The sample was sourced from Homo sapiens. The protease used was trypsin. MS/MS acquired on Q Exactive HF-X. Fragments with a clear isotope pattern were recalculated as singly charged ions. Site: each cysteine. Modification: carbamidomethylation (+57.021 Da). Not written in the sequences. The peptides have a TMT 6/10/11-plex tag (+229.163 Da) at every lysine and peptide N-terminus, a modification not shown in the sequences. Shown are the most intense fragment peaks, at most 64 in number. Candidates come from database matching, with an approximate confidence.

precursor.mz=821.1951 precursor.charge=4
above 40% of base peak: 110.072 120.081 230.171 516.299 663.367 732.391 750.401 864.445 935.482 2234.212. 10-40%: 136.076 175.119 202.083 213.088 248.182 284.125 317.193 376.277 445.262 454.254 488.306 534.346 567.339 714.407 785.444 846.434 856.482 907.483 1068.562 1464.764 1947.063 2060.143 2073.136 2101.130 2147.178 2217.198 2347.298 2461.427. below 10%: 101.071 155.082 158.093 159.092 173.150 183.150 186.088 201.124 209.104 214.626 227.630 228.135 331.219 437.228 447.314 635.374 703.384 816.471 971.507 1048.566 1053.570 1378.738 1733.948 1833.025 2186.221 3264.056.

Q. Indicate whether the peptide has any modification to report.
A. Negative.

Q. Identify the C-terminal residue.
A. That is arginine (R).

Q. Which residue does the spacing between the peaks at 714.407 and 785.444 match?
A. Taking the difference yields 71.037, in agreement with alanine (A), residue mass 71.037.

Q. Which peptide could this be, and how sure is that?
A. TGGAFSNALSSLNVLRPGEIPDAAFIHAAR
Confidence in the match: secure, 99%

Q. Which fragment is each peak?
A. 110.072 is imm. H; 120.081 is imm. F; 155.082 is int. PG; 158.093 is y1-NH3; 175.119 is y1; 186.088 is int. NA; 201.124 is int. LS; 202.083 is int. SN; 209.104 is int. HA; 213.088 is int. PD; 227.630 is y4 2+; 228.135 is int. LN; 230.171 is intact tag; 284.125 is int. PGE; 317.193 is y3; 331.219 is b1; 437.228 is y4-NH3; 445.262 is b3; 454.254 is y4; 488.306 is a4; 516.299 is b4; 567.339 is y5; 635.374 is a5; 663.367 is b5; 714.407 is y6; 732.391 is b6-H2O; 750.401 is b6; 785.444 is y7; 846.434 is b7-H2O; 856.482 is y8; 864.445 is b7; 907.483 is a8; 935.482 is b8; 971.507 is y9; 1048.566 is b9; 1068.562 is y10; 1464.764 is y14; 1733.948 is y16; 1833.025 is y17; 1947.063 is y18; 2060.143 is y19; 2073.136 is a19; 2101.130 is b19; 2147.178 is y20; 2217.198 is y21-NH3; 2234.212 is y21; 2347.298 is y22

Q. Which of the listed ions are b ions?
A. b1, b3, b4, b5, b6, b7, b8, b9 and b19.